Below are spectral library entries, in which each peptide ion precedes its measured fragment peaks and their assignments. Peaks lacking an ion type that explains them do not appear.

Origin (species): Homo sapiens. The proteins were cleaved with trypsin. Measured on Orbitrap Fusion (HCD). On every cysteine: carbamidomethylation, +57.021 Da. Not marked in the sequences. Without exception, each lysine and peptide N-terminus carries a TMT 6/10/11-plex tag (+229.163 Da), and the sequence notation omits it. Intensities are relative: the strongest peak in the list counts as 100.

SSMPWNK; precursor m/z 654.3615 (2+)
- 230.170,100 "tag ion"
- 289.206,8 "a1"
- 317.202,13 "b1"
- 376.283,20 "y1"
- 387.229,4 "y4^2"
- 404.233,30 "b2"
- 490.314,18 "y2"
- 507.277,23 "a3"
- 535.274,34 "b3"
- 645.849,5 "precursor-NH3^2"
- 676.387,8 "y3"
- 773.448,45 "y4"
- 904.482,7 "y5"
- 932.461,6 "b6"
- 991.517,6 "y6"
Conf.: very strong

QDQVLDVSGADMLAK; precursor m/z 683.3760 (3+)
- 145.060,9 "int. SG"
- 187.107,12 "int. VS"
- 216.097,9 "int. SGA"
- 229.118,9 "int. LD"
- 230.169,39 "tag ion"
- 244.091,10 "int. DQ"
- 328.186,7 "int. VLD"
- 331.125,20 "int. SGAD"
- 358.227,7 "b1"
- 376.275,66 "y1"
- 447.312,100 "y2"
- 473.255,23 "b2"
- 560.396,45 "y3"
- 601.312,56 "b3"
- 672.389,10 "a4"
- 691.438,18 "y4"
- 700.381,57 "b4"
- 806.463,16 "y5"
- 813.464,24 "b5"
- 928.491,100 "b6"
- 934.520,9 "y7"
- 1021.558,8 "y8"
- 1027.560,17 "b7"
- 1357.682,8 "b11"
Conf.: very strong

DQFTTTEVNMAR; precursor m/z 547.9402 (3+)
- 120.080,96 "Imm-F"
- 158.092,6 "y1-NH3"
- 175.119,29 "y1"
- 185.091,22 "int. TT-H2O"
- 203.101,10 "int. TT"
- 214.118,8 "int. VN"
- 229.129,9 "y2-NH3"
- 230.168,10 "tag ion"
- 231.097,7 "int. TE"
- 246.089,6 "int. NM"
- 246.155,10 "y2"
- 345.197,31 "b1"
- 360.167,6 "y3-NH3"
- 377.193,13 "y3"
- 445.258,21 "a2"
- 473.254,100 "b2"
- 491.238,39 "y4"
- 590.305,46 "y5"
- 592.327,30 "a3"
- 620.321,50 "b3"
- 693.373,6 "a4"
- 701.336,9 "y6-H2O"
- 703.360,16 "b4-H2O"
- 719.347,27 "y6"
- 721.367,22 "b4"
- 804.404,10 "b5-H2O"
- 820.396,21 "y7"
- 822.413,6 "b5"
- 921.443,16 "y8"
Conf.: very strong

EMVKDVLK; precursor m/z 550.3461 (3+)
- 230.169,100 "tag ion"
- 331.217,8 "a1"
- 359.209,19 "b1"
- 376.275,39 "y1"
- 489.360,15 "y2"
- 490.251,12 "b2"
- 531.304,32 "b5^2"
- 580.841,8 "b6^2"
- 588.426,19 "y3"
- 589.318,8 "b3"
- 637.380,9 "b7^2"
- 645.913,10 "y7^2"
- 703.450,8 "y4"
Conf.: very strong